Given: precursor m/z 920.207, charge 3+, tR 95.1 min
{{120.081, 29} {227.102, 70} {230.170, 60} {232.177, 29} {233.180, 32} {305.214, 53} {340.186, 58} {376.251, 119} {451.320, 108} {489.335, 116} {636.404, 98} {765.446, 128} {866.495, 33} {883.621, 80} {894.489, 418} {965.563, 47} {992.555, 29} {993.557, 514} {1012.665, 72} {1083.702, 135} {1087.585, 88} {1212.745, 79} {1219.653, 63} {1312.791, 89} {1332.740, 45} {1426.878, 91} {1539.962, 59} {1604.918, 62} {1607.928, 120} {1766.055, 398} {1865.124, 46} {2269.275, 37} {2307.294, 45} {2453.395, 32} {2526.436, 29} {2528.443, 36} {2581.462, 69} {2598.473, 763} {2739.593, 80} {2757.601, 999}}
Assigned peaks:
451.320 → y1 +K(tmtpro)
883.621 → y2 +K(tmtpro)
1012.665 → y3 +E
1083.702 → y4 +A
1212.745 → y5 +E
1426.878 → y7 +LT
1539.962 → y8 +L
1766.055 → y10 +PE
1865.124 → y11 +V
376.251 → b1 +(tmtpro)-A
489.335 → b2 +L
636.404 → b3 +F
765.446 → b4 +E
894.489 → b5 +E
993.557 → b6 +V
1219.653 → b8 +PE
1332.740 → b9 +L
866.495 → a5
965.563 → a6
227.102 → internal-PE
340.186 → internal-PEL
120.081 → immonium F
305.214 → cleaved tag
Call: (tmtpro)-ALFEEVPELLTEAEK(tmtpro)K(tmtpro)
How sure: 0.99
Explained intensity: 52%
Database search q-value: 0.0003
Source protein: Bifunctional purine biosynthesis protein ATIC (Atic, O35567)
Location: 510-525
Species: Rattus norvegicus
Neutral mass: 2757.599 Da

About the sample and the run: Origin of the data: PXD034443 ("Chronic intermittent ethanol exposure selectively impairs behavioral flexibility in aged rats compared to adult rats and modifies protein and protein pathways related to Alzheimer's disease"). The biological material was derived from Rattus norvegicus. The proteins were cleaved with trypsin. What were the spectra measured on? Q Exactive HF.